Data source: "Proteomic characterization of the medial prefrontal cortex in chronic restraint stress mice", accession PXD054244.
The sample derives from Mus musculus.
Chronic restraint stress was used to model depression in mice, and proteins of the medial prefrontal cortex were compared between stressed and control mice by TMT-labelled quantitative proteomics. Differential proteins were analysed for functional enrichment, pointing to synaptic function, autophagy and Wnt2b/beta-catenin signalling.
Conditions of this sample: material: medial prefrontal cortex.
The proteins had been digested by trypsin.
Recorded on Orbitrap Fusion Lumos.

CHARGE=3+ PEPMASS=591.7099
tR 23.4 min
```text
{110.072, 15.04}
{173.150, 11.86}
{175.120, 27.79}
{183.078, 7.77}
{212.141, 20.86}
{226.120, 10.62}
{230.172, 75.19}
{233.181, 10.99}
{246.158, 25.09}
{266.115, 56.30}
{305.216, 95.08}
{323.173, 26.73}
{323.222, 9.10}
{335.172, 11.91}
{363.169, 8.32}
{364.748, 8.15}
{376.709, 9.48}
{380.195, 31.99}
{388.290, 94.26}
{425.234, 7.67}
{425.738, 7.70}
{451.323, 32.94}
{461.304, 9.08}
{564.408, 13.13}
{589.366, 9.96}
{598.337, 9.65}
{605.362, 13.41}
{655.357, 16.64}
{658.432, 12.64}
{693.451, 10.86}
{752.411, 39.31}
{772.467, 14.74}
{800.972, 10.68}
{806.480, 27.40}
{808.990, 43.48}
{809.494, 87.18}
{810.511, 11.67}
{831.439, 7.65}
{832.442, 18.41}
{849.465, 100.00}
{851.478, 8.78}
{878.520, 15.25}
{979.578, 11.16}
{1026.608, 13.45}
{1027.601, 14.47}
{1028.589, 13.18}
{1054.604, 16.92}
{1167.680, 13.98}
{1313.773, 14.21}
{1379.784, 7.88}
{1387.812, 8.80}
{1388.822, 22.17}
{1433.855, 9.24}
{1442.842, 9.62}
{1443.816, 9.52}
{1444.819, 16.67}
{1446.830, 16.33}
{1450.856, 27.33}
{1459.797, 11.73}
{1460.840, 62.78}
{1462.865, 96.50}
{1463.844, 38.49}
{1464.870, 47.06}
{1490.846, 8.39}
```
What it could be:
1. (tmtpro)-GK(tmtpro)TGQELK(tmtpro) (prob. 0.90)
Chemical formula: C60[13C]21H140N14[15N]6O22
Backbone bonds with an ion: 4 of 7
Protein: Growth hormone-inducible transmembrane protein (Ghitm, Q91VC9)
Protein's organism: Mus musculus
Precursor neutral mass: 1772.108 Da
Explained peaks: tag ion (305.22), y1 (451.32), y2 (564.41), b6++ (605.36), y3 (693.45), y6 (979.58)